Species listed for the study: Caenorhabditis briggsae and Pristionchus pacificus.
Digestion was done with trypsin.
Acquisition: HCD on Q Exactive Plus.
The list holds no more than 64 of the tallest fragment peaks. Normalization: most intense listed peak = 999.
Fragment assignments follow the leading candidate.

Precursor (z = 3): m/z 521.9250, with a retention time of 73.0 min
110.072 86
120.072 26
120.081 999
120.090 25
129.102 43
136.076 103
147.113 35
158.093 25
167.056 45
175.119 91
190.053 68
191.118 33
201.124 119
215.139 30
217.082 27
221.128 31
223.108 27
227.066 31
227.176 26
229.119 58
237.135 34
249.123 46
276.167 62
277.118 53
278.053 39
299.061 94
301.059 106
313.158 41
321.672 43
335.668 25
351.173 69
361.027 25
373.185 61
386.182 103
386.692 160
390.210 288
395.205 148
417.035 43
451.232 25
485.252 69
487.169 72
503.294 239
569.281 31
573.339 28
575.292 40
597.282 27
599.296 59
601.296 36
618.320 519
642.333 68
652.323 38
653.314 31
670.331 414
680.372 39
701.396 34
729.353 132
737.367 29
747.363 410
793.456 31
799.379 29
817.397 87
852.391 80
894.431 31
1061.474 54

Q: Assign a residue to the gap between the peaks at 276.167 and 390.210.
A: Between the peaks lies a gap of 114.043, matching asparagine (N), for which the residue mass is 114.043.

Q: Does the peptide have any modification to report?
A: No modification to report.

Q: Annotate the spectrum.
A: 175.119 [y1]; 276.167 [y2]; 390.210 [y3]; 503.294 [y4]; 618.320 [y5]; 747.363 [y6]; 894.431 [y7]; 249.123 [b2]; 386.182 [b3]; 485.252 [b4]; 599.296 [b5]; 670.331 [b6]; 335.668 [b6²⁺]; 817.397 [b7]; 1061.474 [b9]; 158.093 [y1-NH3]; 373.185 [y3-NH3]; 601.296 [y5-NH3]; 729.353 [y6-H2O]; 652.323 [b6-H2O]; 221.128 [a2]; 642.333 [a6]; 201.124 [int. DL-CO]; 229.119 [int. DL]; 237.135 [int. HV]; 277.118 [int. FE]; 110.072 [imm(H)]; 120.081 [imm(F)]

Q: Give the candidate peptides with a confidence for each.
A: TFHVNAFEDLNTR [0.99]

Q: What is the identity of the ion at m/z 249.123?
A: The signal at m/z 249.123 corresponds to b2, namely the first 2 residues (TF), charge 1+.

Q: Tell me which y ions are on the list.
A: y1, y2, y3, y4, y5, y6 and y7.

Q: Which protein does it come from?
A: Mup-4 (WBGene00092156, A0A2A6BPP4, Pristionchus pacificus), residues 583 to 595.

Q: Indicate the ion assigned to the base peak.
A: That's imm(F) at m/z 120.081, in other words the immonium ion of phenylalanine.